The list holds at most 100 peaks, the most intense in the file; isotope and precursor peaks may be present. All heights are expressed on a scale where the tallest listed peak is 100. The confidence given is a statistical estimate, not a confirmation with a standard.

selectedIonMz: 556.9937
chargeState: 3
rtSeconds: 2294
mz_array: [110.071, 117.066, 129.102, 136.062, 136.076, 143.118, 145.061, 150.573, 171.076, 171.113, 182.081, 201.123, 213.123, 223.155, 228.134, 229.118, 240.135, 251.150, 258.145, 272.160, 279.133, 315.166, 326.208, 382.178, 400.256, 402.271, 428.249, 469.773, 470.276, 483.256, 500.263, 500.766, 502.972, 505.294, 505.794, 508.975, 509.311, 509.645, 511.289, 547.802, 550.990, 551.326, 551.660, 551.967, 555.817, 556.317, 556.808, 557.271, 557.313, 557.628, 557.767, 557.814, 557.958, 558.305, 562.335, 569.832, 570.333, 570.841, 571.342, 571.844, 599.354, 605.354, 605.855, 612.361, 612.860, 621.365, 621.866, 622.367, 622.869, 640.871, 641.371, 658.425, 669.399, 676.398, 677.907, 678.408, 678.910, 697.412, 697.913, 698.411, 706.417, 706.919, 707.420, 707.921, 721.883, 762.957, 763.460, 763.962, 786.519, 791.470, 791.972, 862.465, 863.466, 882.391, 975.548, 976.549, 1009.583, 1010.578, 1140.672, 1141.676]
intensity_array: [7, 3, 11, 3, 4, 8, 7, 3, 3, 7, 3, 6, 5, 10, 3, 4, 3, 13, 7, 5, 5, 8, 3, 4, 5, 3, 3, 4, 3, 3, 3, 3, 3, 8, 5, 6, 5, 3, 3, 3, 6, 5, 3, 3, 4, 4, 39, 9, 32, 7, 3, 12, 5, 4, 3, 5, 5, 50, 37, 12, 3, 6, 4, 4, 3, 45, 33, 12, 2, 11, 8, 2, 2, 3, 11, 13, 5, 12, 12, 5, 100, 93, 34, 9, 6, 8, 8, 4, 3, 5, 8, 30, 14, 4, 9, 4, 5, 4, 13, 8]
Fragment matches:
- 402.271: y4
- 658.425: y6
- 786.519: y7
- 1140.672: y10
- 570.841: y10 2+
- 621.365: y11 2+
- 677.907: y12 2+
- 706.417: y13 2+
- 762.957: y14 2+
- 508.975: y14 3+
- 791.470: y15 2+
- 145.061: b2
- 258.145: b3
- 315.166: b4
- 428.249: b5
- 612.361: y11-H2O 2+
- 669.399: y12-NH3 2+
- 697.412: y13-H2O 2+
- 240.135: b3-H2O
- 511.289: b6-H2O
- 117.066: a2
- 400.256: a5
- 550.990: precursor-H2O 3+
- 143.118: internal GL-CO
- 171.113: internal GL
- 228.134: internal GLG
- 272.160: internal GLT
- 483.256: internal PEQK
- 509.311: y14 3+ M+1
- 509.645: y14 3+ M+2
- 551.326: precursor-H2O 3+ M+1
- 551.660: precursor-H2O 3+ M+2
- 571.342: y10 2+ M+1
- 571.844: y10 2+ M+2
- 612.860: y11-H2O 2+ M+1
- 621.866: y11 2+ M+1
- 622.367: y11 2+ M+2
- 622.869: y11 2+ M+3
- 678.408: y12 2+ M+1
- 678.910: y12 2+ M+2
- 697.913: y13-H2O 2+ M+1
- 698.411: y13-H2O 2+ M+2
- 706.919: y13 2+ M+1
- 707.420: y13 2+ M+2
- 707.921: y13 2+ M+3
- 763.460: y14 2+ M+1
- 763.962: y14 2+ M+2
- 791.972: y15 2+ M+1
- 1141.676: y10 M+1
Top hit: SGLGLTPEQKQKKAAL
Certainty: very high, 99%
Competing matches: none close
Mods: none | Elemental formula: C73H129N21O23 | Monoisotopic mass: 1667.9570 Da | Precursor error: +1.3 ppm | Explained intensity: 65% | Bonds covered: 9 of 15 | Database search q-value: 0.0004 | Protein match: Apoptosis-inducing factor 1, mitochondrial (AIFM1, O95831) | Residues: 100-115 | Protein's organism: Homo sapiens | Neutral mass: 1667.959 Da | Order not shown by the fragments: P7-Q9, Q11-K12, K13-L16

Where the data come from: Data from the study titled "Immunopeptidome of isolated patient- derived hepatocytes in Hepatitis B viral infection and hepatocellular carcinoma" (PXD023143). organism=Homo sapiens. Recorded for this sample: extract: HLA-I bound peptides (immunoprecipitation). Protease treatment was omitted before the peptides were measured. Precursors were fragmented using HCD; instrument: Orbitrap Fusion Lumos.